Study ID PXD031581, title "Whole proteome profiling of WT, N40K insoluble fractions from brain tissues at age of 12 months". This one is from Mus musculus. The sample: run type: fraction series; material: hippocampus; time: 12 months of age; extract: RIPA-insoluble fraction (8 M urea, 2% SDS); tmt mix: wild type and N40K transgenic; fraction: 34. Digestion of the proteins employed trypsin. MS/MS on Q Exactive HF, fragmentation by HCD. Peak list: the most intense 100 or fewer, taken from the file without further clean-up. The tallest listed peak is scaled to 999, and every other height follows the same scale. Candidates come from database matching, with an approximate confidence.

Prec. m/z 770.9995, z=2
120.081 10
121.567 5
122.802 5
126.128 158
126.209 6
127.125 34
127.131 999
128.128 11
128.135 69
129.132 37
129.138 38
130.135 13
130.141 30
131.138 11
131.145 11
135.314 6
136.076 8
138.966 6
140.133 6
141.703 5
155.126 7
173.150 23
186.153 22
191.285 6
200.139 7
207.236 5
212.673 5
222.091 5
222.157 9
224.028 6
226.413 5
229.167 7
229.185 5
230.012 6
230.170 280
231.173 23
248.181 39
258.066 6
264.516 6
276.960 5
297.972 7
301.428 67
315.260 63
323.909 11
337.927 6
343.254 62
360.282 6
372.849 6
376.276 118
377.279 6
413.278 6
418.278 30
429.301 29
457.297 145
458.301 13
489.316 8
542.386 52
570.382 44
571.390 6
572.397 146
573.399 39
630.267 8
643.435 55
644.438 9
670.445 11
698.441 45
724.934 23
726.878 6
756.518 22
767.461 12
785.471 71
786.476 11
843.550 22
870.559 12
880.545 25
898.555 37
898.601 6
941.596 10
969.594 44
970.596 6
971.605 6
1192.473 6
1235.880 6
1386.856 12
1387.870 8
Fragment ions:
mz,ion
126.128,tag reporter
127.125,tag reporter
127.131,tag reporter
128.128,tag reporter
128.135,tag reporter
129.132,tag reporter
129.138,tag reporter
130.135,tag reporter
130.141,tag reporter
131.138,tag reporter
131.145,tag reporter
230.170,whole tag
231.173,whole tag 13C
315.260,a1+
343.254,b1+
376.276,y1+
377.279,y1+ 13C
413.278,y6-H2O++
429.301,a2+
457.297,b2+
458.301,b2+ 13C
542.386,a3+
570.382,b3+
571.390,b3+ 13C
572.397,y3+
573.399,y3+ 13C
643.435,y4+
644.438,y4+ 13C
670.445,a4+
698.441,b4+
756.518,y5+
767.461,b5-H2O+
785.471,b5+
786.476,b5+ 13C
843.550,y6+
870.559,a6+
880.545,b6-H2O+
898.555,b6+
941.596,a7+
969.594,b7+
970.596,b7+ 13C
971.605,b7+ 13C2
What it could be: {"[+229.1629]-LNIQSLAPVK[+229.1629]": "99%"}
Chemical formula: C65[13C]8H127N15[15N]2O18
Precursor mass error: +5.9 ppm
Intensity explained: 86%
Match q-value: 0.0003
From protein: Periaxin (Prx, O55103)
Location: 127-136
Precursor neutral mass: 1539.984 Da
Order not fixed by the main ion series: P8-V9